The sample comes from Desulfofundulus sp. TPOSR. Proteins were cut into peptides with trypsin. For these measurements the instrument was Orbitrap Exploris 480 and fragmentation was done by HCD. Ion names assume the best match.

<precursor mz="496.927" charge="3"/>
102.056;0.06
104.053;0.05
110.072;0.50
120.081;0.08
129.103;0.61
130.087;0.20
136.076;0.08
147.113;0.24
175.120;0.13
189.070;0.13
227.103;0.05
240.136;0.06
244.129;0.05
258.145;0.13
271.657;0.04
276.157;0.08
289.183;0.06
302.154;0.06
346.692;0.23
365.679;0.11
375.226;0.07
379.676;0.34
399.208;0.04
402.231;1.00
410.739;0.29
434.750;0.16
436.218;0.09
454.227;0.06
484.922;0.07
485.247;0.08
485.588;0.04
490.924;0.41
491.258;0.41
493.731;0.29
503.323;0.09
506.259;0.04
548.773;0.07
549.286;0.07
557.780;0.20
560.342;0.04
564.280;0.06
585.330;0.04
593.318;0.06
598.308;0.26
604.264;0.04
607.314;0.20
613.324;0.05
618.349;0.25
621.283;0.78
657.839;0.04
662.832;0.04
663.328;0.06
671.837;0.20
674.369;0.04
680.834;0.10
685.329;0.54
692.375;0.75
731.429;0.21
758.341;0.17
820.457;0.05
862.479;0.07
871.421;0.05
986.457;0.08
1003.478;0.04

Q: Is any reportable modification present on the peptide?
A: Modifications to report: none.

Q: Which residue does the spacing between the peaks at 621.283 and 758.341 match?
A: The spacing of 137.058 matches histidine (H), whose residue mass is 137.059.

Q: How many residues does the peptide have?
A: Residue count: 12.

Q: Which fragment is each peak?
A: y1+ = 147.113; y2+ = 276.157; y3+ = 375.226; y4+ = 503.323; y5+ = 618.349; y6+ = 731.429; y7++ = 434.750; b4+ = 506.259; b5+ = 621.283; b6+ = 758.341; b6++ = 379.676; b7+ = 871.421; b7++ = 436.218; b8+ = 986.457; b8++ = 493.731; b9++ = 557.780; b10++ = 607.314; b11++ = 671.837; y1-H2O+ = 129.103; y1-NH3+ = 130.087; y2-H2O+ = 258.145; b9-H2O++ = 548.773; b10-H2O++ = 598.308; b11-H2O++ = 662.832; b11-NH3++ = 663.328; precursor-H2O+++ = 490.924; internal DK = 244.129; imm E = 102.056; imm M = 104.053; imm H = 110.072; imm F = 120.081; precursor-H2O+++ isotope = 491.258

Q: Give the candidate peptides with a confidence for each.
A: RAMFDHLDKVEK
Est. probability: 99%

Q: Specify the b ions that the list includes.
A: b4, b5, b6, b7, b8, b9, b10 and b11.

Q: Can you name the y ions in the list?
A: y1, y2, y3, y4, y5, y6 and y7.